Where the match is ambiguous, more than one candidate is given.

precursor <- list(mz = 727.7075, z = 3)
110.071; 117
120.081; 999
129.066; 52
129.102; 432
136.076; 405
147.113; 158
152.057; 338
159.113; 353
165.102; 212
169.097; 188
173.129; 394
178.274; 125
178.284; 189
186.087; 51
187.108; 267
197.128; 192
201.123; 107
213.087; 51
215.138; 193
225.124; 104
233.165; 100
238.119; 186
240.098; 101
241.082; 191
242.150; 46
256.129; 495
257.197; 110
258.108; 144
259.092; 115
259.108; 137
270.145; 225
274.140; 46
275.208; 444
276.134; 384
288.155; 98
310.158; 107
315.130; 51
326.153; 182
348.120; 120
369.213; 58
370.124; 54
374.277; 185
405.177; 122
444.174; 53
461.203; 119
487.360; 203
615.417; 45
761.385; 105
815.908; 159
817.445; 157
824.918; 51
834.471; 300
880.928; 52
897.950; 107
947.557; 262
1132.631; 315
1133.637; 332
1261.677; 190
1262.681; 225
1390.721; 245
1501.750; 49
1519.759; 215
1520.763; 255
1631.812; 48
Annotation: 120.081 (immonium F), 256.129 (b3-H2O), 275.208 (y2), 129.102 (y1-H2O), 173.129 (int SI-CO), 276.134 (int FQ), 159.113 (a2), 1133.637 (y9 isotope), 1132.631 (y9), 834.471 (y6), 187.108 (b2), 947.557 (y7), 1520.763 (y12 isotope), 1390.721 (y11), 270.145 (int SSI-H2O), 1262.681 (y10 isotope), 1519.759 (y12), 487.360 (y4), 241.082 (int EE-H2O), 1261.677 (y10), 169.097 (b2-H2O), 374.277 (y3), 815.908 (y13-NH3++), 147.113 (y1), 817.445 (y6-NH3), 258.108 (int QE), 405.177 (int FQE), 348.120 (int W[Dioxidation]E), 461.203 (int IW[Dioxidation]E), 259.092 (int EE), 257.197 (y2-H2O), 201.123 (int SI), 897.950 (y14++), 240.098 (int QE-H2O), 288.155 (int SSI), 369.213 (b4-H2O), 444.174 (int EEGQ), 186.087 (int GQ), 315.130 (int EGQ), 1501.750 (y12-H2O), 242.150 (int QI), 274.140 (b3)
Top candidate: VSSIFQEEEGQIW[Dioxidation]ELVKK (90%)
Modifications: dioxidation on W13 | Elemental formula: C98H153N23O33 | Matched intensity: 75% | Cleavages seen: 13 of 17 | Protein: Nestin (Nes, Q6P5H2) | Residues: 483-500 | Measured neutral mass: 2180.101 Da

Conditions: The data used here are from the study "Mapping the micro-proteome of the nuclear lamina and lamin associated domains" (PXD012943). The sample analysed here came from Mus musculus. Cleaved with trypsin. Fragmentation: HCD; instrument: LTQ Orbitrap.